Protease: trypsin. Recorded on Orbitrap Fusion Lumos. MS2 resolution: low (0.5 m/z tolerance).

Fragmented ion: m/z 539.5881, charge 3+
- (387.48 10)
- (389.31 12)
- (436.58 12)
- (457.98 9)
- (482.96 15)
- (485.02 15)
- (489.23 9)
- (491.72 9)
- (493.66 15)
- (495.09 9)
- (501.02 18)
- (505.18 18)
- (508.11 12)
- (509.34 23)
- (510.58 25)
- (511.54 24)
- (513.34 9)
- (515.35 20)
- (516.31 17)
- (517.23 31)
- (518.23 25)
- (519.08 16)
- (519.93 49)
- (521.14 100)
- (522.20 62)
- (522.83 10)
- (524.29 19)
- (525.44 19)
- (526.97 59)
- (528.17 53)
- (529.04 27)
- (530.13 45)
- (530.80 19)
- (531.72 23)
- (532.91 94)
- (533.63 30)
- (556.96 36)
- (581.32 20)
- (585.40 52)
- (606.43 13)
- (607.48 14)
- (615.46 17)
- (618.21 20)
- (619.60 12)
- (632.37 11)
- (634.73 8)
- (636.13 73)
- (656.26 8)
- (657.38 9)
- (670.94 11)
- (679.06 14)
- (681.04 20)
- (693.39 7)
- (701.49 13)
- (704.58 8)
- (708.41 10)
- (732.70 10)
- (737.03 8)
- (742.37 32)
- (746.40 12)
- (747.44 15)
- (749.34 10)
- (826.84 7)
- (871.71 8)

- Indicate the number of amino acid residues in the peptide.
  The peptide has 14 residues.

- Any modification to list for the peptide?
  Negative.

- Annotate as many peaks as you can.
  742.37 b7, 533.63 precursor-H2O 3+, 681.04 y12 2+, 389.31 y3, 746.40 y6, 632.37 y5

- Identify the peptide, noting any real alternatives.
  KQVEADAENNEVDR (confident)

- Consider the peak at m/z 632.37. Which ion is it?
  The peak at m/z 632.37 comes from y5, that is, the last 5 residues (NEVDR), charge 1+.

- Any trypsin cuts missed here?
  1; cleavage was missed after K1.

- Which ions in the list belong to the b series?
  b7.

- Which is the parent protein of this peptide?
  Dynamin N-terminal domain-containing protein (SELMODRAFT_445893, D8SM44), residues 603 to 616.